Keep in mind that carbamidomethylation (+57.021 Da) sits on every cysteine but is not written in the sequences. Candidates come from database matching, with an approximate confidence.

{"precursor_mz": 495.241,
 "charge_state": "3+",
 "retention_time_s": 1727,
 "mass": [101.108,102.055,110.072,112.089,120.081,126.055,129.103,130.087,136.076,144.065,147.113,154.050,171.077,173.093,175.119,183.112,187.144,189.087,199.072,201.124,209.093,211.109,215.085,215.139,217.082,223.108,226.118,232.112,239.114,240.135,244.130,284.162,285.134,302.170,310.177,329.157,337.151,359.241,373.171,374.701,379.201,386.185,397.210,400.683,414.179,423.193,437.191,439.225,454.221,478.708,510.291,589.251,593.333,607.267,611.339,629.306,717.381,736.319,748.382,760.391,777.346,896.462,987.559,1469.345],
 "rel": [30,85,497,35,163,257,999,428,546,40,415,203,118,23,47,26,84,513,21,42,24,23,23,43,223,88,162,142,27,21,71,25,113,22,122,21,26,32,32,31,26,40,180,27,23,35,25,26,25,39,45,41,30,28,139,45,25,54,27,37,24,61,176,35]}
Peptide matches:
- SEDKEFHTLSYK - 99%
Modified residues: none; Chemical formula: C66H98N16O23; Theoretical neutral mass: 1482.6991 Da; Intensity explained: 74%; Backbone bonds with an ion: 8 of 11; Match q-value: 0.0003; Stretches of unproven order: S1-E2, D3-E5
Ion assignments: 101.108: immonium K, 102.055: immonium E, 110.072: immonium H, 120.081: immonium F, 129.103: y1-H2O, 130.087: y1-NH3, 136.076: immonium Y, 147.113: y1, 183.112: int(LS-H2O), 187.144: int(TL-CO), 189.087: a2, 199.072: b2-H2O, 201.124: int(LS), 215.139: int(TL), 217.082: b2, 239.114: int(HT), 244.130: int(DK), 284.162: int(TLS-H2O), 285.134: int(FH), 302.170: int(TLS), 310.177: y2, 373.171: int(EDK), 374.701: y6++, 379.201: y3-H2O, 386.185: int(FHT), 397.210: y3, 414.179: int(EFH), 437.191: b7++, 439.225: y7-H2O++, 478.708: b8-H2O++, 510.291: y4, 589.251: b5, 593.333: y5-H2O, 611.339: y5, 736.319: b6

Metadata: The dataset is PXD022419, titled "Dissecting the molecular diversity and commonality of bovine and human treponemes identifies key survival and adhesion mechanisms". The sample: organism: Treponema pedis; material: cell pellet. The enzyme used for digestion was trypsin. Instrument used: Q Exactive.